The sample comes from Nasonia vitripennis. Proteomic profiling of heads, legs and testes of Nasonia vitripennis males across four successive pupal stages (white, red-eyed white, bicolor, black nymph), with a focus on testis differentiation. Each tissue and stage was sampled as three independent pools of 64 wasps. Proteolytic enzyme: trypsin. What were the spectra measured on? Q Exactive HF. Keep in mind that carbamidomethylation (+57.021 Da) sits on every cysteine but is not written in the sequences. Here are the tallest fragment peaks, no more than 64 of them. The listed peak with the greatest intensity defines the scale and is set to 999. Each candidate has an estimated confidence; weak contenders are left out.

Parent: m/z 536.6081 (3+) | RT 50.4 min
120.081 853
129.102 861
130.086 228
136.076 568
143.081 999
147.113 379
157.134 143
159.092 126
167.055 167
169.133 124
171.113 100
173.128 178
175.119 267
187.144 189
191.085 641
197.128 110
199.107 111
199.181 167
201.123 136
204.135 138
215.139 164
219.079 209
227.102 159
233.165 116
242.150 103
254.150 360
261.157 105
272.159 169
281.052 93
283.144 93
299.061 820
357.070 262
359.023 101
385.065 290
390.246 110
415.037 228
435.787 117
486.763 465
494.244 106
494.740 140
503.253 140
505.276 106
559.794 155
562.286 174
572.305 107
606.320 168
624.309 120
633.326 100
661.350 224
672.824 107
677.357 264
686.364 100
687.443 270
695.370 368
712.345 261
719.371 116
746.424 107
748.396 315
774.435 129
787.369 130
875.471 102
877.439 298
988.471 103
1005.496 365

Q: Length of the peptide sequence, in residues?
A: It has 15 residues.

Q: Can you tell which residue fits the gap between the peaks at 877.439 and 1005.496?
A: The difference is 128.057, which corresponds to glutamine (Q), residue mass 128.059.

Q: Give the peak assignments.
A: y1 (175.119); y3 (390.246); y4 (505.276); y5 (606.320); y6 (677.357); y7 (748.396); y8 (877.439); y9 (1005.496); y9++ (503.253); y10++ (559.794); y13++ (695.370); b2 (219.079); y9-NH3 (988.471); y9-H2O++ (494.244); y9-NH3++ (494.740); y13-H2O++ (686.364); a2 (191.085); internal GTL-H2O (254.150); internal GTL (272.159)

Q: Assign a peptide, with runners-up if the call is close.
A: SMGTLIQEAATDSKR
Match probability: 99%
Lower-ranked matches: none